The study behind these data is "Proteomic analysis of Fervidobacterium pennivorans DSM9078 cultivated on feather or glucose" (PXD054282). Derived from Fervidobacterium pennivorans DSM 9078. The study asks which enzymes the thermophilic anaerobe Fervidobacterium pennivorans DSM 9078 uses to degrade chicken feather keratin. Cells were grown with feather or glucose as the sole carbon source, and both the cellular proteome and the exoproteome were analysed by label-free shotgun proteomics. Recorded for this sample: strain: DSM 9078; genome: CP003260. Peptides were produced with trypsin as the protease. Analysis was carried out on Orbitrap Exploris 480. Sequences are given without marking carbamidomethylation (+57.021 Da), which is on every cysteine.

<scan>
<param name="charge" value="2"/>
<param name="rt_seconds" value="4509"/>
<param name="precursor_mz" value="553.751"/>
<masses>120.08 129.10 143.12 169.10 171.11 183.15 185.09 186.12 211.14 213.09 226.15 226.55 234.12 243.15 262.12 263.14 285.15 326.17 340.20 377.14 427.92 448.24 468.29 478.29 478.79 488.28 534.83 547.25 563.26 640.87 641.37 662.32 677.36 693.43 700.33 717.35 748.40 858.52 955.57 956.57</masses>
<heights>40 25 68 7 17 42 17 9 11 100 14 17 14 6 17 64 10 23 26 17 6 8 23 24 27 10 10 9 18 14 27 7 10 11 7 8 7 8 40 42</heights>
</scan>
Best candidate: [Gln->pyro-Glu]-QGEFVDLCR (prob. 90%)
Mods: cyclisation to pyroglutamate on the N-terminus
Monoisotopic mass: 1105.4862 Da
Cleavages seen: 3 of 8
From protein: Threonine--tRNA ligase (thrS, H9UC13)
Location: 177-185
Precursor neutral mass: 1105.487 Da
Residues the ladder does not order: Q1-F4, L7-R9
Labelled peaks:
  120.08 immonium F
  448.24 y3
  563.26 y4
  662.32 y5